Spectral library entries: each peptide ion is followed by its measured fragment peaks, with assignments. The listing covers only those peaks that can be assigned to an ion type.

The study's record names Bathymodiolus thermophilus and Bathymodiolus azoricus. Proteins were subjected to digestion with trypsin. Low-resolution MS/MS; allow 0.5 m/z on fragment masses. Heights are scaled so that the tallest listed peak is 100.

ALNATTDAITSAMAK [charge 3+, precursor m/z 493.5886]
(608.38, 100) y6;(758.40, 48) b8;(648.10, 31) y13²⁺;(507.28, 26) y5;(436.42, 26) b9²⁺
(759.42, 18) b8 isotope;(304.78, 18) y6²⁺;(609.40, 14) y6 isotope;(361.37, 14) y7²⁺;(521.39, 14) b11-H2O²⁺
(477.98, 13) b10-H2O²⁺;(427.49, 12) b9-H2O²⁺;(420.36, 12) y4;(871.53, 12) b9;(185.24, 8) b2
(687.50, 7) b7;(721.55, 7) y7;(508.25, 7) y5 isotope;(396.89, 6) y8²⁺;(218.24, 6) y2
(349.38, 5) y3;(471.44, 4) b5;(590.88, 3) y12²⁺
Assignment confidence: 99%

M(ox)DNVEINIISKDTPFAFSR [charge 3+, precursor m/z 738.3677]
(869.73, 100) y15²⁺;(919.17, 56) y16²⁺;(976.22, 55) y17²⁺;(805.22, 41) y14²⁺;(724.43, 37) y6
(1033.65, 24) y18²⁺;(725.42, 22) y6 isotope;(578.33, 20) y10²⁺;(634.89, 20) y11²⁺;(476.26, 14) b4
(825.54, 13) y7;(377.21, 11) b3;(691.55, 10) y12²⁺;(573.41, 9) b10²⁺;(263.16, 8) b2
Assignment confidence: 99%

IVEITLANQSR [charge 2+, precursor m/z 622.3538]
(575.30, 100) y5;(504.23, 67) y4;(613.57, 66) parent-H2O²⁺;(789.49, 58) y7;(669.49, 37) b6
(688.46, 36) y6;(1031.57, 33) y9;(740.60, 30) b7;(790.45, 30) y7 isotope;(651.39, 24) b6-H2O
(455.31, 21) b4;(342.40, 18) b3;(538.40, 18) b5-H2O;(902.57, 17) y8;(556.38, 16) b5
(982.66, 15) b9;(576.30, 14) y5 isotope;(505.27, 14) y4 isotope;(262.26, 13) y2;(558.33, 13) y5-NH3
(427.39, 12) a4;(741.60, 12) b7 isotope;(1032.56, 11) y9 isotope;(903.42, 11) y8 isotope;(689.51, 11) y6 isotope
(213.26, 9) b2;(1069.69, 8) b10;(983.62, 7) b9 isotope;(854.61, 5) b8;(372.36, 5) y3-H2O
(185.15, 5) a2;(487.38, 4) y4-NH3
Assignment confidence: 99%

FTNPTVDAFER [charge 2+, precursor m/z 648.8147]
(934.49, 100) y8;(524.89, 76) y9²⁺;(640.08, 65) parent-H2O²⁺;(935.51, 41) y8 isotope;(1048.54, 31) y9
(637.36, 29) y5;(516.00, 21) y9-H2O²⁺;(345.32, 16) b3-H2O;(1049.53, 16) y9 isotope;(363.29, 13) b3
(638.43, 10) y5 isotope;(837.56, 9) y7;(522.30, 8) y4;(736.44, 8) y6;(249.18, 7) b2
(575.33, 5) y10²⁺;(451.33, 4) y3;(221.24, 4) a2;(916.54, 4) y8-H2O;(737.51, 3) y6 isotope
(775.51, 3) b7;(544.35, 3) b5-NH3
Assignment confidence: 99%

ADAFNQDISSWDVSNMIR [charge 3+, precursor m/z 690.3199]
(620.22, 100) y5;(948.24, 80) b17²⁺;(875.49, 72) b8;(891.66, 71) b16²⁺;(834.46, 51) y7
(719.50, 50) y6;(833.05, 50) y14²⁺;(835.41, 35) y7 isotope;(533.43, 30) y4;(621.31, 28) y5 isotope
(597.97, 26) y10²⁺;(858.46, 26) b8-NH3;(288.37, 24) y2;(647.34, 23) b6;(762.44, 22) b7
(1020.51, 22) y8;(377.27, 21) a4;(1049.45, 20) b10;(720.43, 20) y6 isotope;(360.49, 18) y6²⁺
(859.39, 16) b8-NH3 isotope
Assignment confidence: 99%